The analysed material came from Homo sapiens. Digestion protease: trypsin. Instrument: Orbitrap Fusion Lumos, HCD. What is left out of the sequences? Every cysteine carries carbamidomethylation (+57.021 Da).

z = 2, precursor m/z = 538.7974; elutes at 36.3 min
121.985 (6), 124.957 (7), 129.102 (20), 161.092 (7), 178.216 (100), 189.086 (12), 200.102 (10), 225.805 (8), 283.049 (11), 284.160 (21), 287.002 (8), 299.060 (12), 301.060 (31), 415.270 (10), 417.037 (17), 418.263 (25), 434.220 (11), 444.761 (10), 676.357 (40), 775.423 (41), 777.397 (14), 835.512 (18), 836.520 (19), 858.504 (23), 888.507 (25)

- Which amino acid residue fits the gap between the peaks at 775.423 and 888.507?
  The two peaks differ by 113.084; this matches leucine or isoleucine (L/I), residue mass 113.084.

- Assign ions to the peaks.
  434.22 -> y3 | 676.36 -> y4 | 775.42 -> y5 | 888.51 -> y6 | 444.76 -> y6(2+) | 189.09 -> b2 | 284.16 -> b3-H2O | 161.09 -> a2

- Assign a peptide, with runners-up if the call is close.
  STIVK[GG]QMR 0.99

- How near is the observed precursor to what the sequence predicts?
  That is an error of -0.5 ppm, since the calculated m/z is 538.7977.

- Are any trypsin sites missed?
  None were missed.

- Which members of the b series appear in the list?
  b2.

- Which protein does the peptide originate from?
  Guanine nucleotide-binding protein G(s) subunit alpha isoforms short (GNAS, P63092), residues 54 to 61; number of other genes with the same peptide: 1.